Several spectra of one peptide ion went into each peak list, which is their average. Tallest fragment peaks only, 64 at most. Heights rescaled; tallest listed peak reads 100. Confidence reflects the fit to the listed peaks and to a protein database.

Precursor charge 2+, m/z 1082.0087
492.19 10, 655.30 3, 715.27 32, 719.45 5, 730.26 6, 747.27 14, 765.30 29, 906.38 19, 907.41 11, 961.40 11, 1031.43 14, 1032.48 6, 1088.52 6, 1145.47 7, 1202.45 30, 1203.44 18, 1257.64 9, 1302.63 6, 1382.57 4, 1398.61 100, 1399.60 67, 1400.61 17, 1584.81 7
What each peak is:
715.27: y7+
1031.43: y11+
1145.47: y12+
1202.45: y13+
1398.61: y15+
492.19: b4+
765.30: b6+
961.40: b8+
747.27: b6-H2O+
1032.48: y11+ M+1
1399.60: y15+ M+1
Sequence: SKFESWPVGNATGSPGAEEGR, probability 90%
Cleavages seen: 6 of 20; Stretches of unproven order: S1-E4, S5-W6, P7-V8, A11-S14, P15-R21

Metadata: Sample source (organism): Zea mays. MS2 fragmentation method: HCD. The fragment scans are low resolution (about ±0.5 m/z).